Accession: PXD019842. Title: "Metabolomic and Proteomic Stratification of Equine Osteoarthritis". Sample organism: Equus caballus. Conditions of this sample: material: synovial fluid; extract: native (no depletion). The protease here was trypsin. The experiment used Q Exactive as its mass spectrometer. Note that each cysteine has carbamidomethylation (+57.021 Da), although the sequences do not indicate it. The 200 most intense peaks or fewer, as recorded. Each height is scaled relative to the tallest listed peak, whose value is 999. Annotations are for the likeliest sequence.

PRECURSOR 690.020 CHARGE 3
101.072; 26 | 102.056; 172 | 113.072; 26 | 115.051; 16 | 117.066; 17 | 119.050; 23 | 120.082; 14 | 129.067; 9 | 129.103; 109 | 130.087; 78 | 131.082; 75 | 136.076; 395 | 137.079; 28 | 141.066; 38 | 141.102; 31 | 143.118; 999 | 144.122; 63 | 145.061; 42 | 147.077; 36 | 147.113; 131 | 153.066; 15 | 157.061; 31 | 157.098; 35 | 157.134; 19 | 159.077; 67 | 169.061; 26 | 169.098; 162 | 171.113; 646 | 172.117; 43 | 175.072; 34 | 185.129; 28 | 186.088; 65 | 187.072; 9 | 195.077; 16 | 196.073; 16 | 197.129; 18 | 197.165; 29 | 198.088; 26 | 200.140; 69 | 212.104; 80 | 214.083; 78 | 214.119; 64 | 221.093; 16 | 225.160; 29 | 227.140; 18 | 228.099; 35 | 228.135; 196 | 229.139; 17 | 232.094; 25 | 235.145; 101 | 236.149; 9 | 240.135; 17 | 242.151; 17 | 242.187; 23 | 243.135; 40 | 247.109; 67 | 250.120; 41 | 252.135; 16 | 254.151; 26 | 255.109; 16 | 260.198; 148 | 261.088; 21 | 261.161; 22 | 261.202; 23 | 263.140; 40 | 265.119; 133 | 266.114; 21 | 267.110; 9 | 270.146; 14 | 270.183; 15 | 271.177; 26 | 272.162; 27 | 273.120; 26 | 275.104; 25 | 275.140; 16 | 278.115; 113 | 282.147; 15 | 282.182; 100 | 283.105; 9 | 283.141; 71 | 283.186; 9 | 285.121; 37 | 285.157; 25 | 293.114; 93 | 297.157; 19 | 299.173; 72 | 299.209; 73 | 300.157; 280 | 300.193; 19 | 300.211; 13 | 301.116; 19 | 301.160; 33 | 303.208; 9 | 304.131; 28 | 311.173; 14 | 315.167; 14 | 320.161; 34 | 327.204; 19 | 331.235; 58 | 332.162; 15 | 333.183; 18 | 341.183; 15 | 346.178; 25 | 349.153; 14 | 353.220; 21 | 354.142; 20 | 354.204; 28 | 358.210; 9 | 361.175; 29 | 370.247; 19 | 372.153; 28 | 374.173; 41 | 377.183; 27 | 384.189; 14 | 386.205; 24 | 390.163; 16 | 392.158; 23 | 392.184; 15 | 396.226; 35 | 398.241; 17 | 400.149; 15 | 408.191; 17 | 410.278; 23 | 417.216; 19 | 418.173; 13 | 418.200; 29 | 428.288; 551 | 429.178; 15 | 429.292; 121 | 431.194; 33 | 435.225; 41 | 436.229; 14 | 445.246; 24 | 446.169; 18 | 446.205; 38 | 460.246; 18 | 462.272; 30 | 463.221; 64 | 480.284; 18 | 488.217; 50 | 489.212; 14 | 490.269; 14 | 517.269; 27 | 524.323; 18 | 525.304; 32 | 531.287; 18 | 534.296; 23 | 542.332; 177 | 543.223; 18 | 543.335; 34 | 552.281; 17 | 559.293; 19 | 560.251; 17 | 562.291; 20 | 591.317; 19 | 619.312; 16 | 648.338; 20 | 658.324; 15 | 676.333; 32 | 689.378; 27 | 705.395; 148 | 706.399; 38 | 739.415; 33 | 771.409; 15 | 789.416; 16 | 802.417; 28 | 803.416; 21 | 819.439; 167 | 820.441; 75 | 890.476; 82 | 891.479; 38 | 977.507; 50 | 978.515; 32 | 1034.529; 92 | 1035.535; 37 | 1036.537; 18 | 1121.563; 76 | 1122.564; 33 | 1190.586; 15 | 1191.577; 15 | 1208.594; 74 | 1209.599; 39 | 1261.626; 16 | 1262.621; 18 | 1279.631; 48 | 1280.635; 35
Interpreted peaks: {"147.113": "y1", "260.198": "y2", "331.235": "y3", "428.288": "y4", "542.332": "y5", "705.395": "y6", "819.439": "y7", "890.476": "y8", "977.507": "y9", "1121.563": "y11", "1208.594": "y12", "1279.631": "y13", "171.113": "b2", "300.157": "b3", "463.221": "b4", "562.291": "b5", "619.312": "b6", "676.333": "b7", "789.416": "b8", "129.103": "y1-H2O", "130.087": "y1-NH3", "242.187": "y2-H2O", "410.278": "y4-H2O", "525.304": "y5-NH3", "802.417": "y7-NH3", "552.281": "y11-H2O 2+", "1190.586": "y12-H2O", "1191.577": "y12-NH3", "1261.626": "y13-H2O", "282.147": "b3-H2O", "658.324": "b7-H2O", "771.409": "b8-H2O", "143.118": "a2", "272.162": "a3", "435.225": "a4", "534.296": "a5", "591.317": "a6", "648.338": "a7", "1034.529": "parent 2+", "115.051": "GG internal", "117.066": "SG-CO internal", "131.082": "AS-CO internal", "141.066": "AS-H2O internal", "141.102": "PA-CO internal", "145.061": "SG internal", "147.077": "SS-CO internal", "157.061": "SS-H2O internal", "157.098": "VG internal", "157.134": "IA-CO internal", "159.077": "AS internal", "169.098": "PA internal", "175.072": "SS internal", "185.129": "IA internal", "186.088": "AN internal", "212.104": "NP internal", "214.083": "SSG-H2O internal", "214.119": "VGG internal", "228.135": "GGI internal", "232.094": "SSG internal", "235.145": "YV-CO internal", "242.151": "GIA internal", "243.135": "LE internal", "250.120": "NY-CO internal", "255.109": "SAN-H2O internal", "263.140": "YV internal", "265.119": "EY-CO internal", "273.120": "SAN internal", "275.104": "EY-H2O internal", "278.115": "NY internal", "282.182": "PAL internal", "283.141": "NPA internal", "293.114": "EY internal", "299.173": "GGIA internal", "320.161": "YVG internal", "327.204": "VGGI internal", "349.153": "ANY internal", "374.173": "EYV-H2O internal", "377.183": "YVGG internal", "392.158": "NYN internal", "392.184": "EYV internal", "396.226": "NPAL internal", "446.205": "YNPA internal", "489.212": "NYNP internal", "102.056": "immonium E", "136.076": "immonium Y", "137.079": "immonium Y isotope", "144.122": "a2 isotope", "172.117": "b2 isotope", "229.139": "GGI internal isotope", "236.149": "YV-CO internal isotope", "261.202": "y2 isotope", "283.186": "PAL internal isotope", "429.292": "y4 isotope", "436.229": "a4 isotope", "543.335": "y5 isotope", "706.399": "y6 isotope", "803.416": "y7-NH3 isotope", "820.441": "y7 isotope", "891.479": "y8 isotope", "978.515": "y9 isotope", "1122.564": "y11 isotope", "1209.599": "y12 isotope", "1262.621": "y13-H2O isotope", "1280.635": "y13 isotope"}
Potential peptides: {"GLEYVGGIASSGSANYNPALK": "99%"}
PTMs: none
Calculated mass: 2067.0273 Da
Cleavages seen: 18 of 20
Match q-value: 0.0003
Taxon: Equus caballus
Measured neutral mass: 2067.038 Da